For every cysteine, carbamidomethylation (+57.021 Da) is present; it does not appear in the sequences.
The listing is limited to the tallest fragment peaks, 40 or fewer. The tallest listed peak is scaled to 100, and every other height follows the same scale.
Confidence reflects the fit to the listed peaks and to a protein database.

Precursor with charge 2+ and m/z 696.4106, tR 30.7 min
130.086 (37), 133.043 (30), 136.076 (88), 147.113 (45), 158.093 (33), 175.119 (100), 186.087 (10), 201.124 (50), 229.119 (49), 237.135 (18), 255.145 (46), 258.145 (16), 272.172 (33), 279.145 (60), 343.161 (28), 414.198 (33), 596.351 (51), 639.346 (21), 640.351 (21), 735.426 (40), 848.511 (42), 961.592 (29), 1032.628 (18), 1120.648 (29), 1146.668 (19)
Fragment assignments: 175.119 = y1 +R; 272.172 = y2 +P; 596.351 = y5 +PIN; 229.119 = b2 +VE; 343.161 = b3 +N; 414.198 = b4 +A; 1120.648 = b10; 158.093 = y1-NH3; 255.145 = y2-NH3; 735.426 = y6-NH3; 848.511 = y7-NH3; 961.592 = y8-NH3; 1032.628 = y9-NH3; 1146.668 = y10-NH3; 201.124 = a2; 186.087 = int(NA)
Candidate sequences:
  VENALIRPINPR | almost certain
PTMs: none
Chemical formula: C61H106N20O17
Theoretical neutral mass: 1390.8045 Da
Error: +1.6 ppm
Bond coverage: 6 of 11
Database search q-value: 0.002
Measured neutral mass: 1390.807 Da
Residues whose order the peaks leave open: V1-E2, L5-R7, P8-N10

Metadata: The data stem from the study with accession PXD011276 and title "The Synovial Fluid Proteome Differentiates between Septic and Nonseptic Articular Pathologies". The sample analysed here came from Equus caballus. The digest was prepared with trypsin. Measured on Q Exactive.